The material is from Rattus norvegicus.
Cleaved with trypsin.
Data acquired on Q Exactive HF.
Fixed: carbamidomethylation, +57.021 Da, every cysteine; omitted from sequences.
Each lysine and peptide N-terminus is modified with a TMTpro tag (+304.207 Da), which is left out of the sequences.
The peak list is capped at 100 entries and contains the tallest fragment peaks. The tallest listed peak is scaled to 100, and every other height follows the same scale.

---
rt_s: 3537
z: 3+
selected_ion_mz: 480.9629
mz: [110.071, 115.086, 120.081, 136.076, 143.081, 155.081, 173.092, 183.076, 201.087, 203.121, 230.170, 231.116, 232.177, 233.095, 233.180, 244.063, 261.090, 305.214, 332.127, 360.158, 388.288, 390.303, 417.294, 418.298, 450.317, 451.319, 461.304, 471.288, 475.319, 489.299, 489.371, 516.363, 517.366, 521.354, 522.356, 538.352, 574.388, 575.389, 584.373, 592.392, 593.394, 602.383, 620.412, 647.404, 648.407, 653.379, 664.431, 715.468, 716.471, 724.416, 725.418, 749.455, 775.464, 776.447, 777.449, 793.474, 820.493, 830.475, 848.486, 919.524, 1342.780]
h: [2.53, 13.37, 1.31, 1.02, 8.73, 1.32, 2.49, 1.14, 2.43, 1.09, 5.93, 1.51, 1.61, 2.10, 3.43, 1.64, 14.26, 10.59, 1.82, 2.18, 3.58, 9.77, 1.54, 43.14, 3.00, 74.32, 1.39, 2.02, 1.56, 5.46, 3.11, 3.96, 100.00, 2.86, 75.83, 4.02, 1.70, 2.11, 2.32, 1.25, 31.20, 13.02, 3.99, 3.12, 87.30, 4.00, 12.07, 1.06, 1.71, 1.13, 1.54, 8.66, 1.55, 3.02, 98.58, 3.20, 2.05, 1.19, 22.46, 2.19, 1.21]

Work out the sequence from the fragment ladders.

The neutral mass is 1439.867 Da for the 3+ precursor at m/z 480.9629.

y series, read from the C-terminus, starting from water plus a proton (19.018):
y1 451.319: +432.301 = K(+304.21)
y2 522.356: +71.037 = A
y3 593.394: +71.038 = A
y4 664.431: +71.037 = A
y5 793.474: +129.043 = E
Delta mass, final y ion to intact peptide (MH+): 647.40 = a gap, not read here

We read the b series from the N-terminus, starting from a proton (1.007):
b1 418.298: +417.291 = L/I with the terminal +304.21
b2 517.366: +99.068 = V
b3 648.407: +131.041 = M
b4 777.449: +129.042 = E
b5 848.486: +71.037 = A
b6 919.524: +71.038 = A
Gap between the last b ion and the whole peptide (MH+, less water): 503.34 = a gap (could be A + K(+304.21), in either order)

Peptide matched to the spectrum: IVMEAAAK, computed mass 1439.867 Da. The steps do not tell L from I, so the letters chosen there are not shown by the ladders.

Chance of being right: 99%
Fragment matches: {"115.086": "int(AA-CO)", "143.081": "int(AA)", "173.092": "int(EA-CO)", "183.076": "int(EA-H2O)", "201.087": "int(EA)", "203.121": "int(VM-CO)", "231.116": "int(VM)", "233.095": "int(ME-CO)", "261.090": "int(ME)", "305.214": "cleaved tag", "332.127": "int(MEA)", "360.158": "int(VME)", "390.303": "a1", "418.298": "b1", "451.319": "y1", "489.371": "a2", "517.366": "b2", "522.356": "y2", "593.394": "y3", "620.412": "a3", "647.404": "y4-NH3", "648.407": "b3", "664.431": "y4", "749.455": "a4", "775.464": "y5-H2O", "776.447": "y5-NH3", "777.449": "b4", "793.474": "y5", "820.493": "a5", "830.475": "b5-H2O", "848.486": "b5", "919.524": "b6"}